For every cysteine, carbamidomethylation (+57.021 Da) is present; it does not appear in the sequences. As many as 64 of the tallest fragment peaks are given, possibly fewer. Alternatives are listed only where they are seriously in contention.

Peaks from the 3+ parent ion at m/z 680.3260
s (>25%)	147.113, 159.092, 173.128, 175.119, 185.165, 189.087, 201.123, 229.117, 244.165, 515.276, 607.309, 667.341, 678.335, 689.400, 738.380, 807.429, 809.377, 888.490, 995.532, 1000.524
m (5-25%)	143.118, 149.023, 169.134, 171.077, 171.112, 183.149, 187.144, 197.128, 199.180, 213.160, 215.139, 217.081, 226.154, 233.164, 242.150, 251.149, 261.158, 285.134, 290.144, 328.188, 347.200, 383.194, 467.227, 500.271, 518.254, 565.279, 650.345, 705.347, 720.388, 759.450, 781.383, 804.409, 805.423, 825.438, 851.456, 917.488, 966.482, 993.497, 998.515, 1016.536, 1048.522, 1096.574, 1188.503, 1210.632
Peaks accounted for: 175.119 y1, 467.227 y3, 515.276 b5, 650.345 a6, 667.341 y5, 678.335 b6, 738.380 y6, 781.383 a7, 809.377 b7, 851.456 y7, 966.482 y8, 1188.503 b10
Candidate: RGFPGYMYTDLASIYER, 99%
Formula: C93H135N23O27S | Theoretical neutral mass: 2037.9618 Da | Share of listed intensity explained: 20% | Bonds covered: 9 of 16 | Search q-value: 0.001 | Source protein: Vacuolar proton pump subunit B (G4LWA8) | Residues: 301-317 | Protein's organism: Schistosoma mansoni | Residues the ladder does not order: R1-G5, Y8-T9, S13-I14, Y15-E16

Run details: The sample analysed here came from Schistosoma mansoni. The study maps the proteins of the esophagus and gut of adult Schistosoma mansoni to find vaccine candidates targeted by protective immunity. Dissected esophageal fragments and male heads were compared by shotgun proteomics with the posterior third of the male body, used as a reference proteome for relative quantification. The sample: material: male head; time: adult, 45 days after mouse infection; sex: male. Enzymatic digestion was performed using trypsin.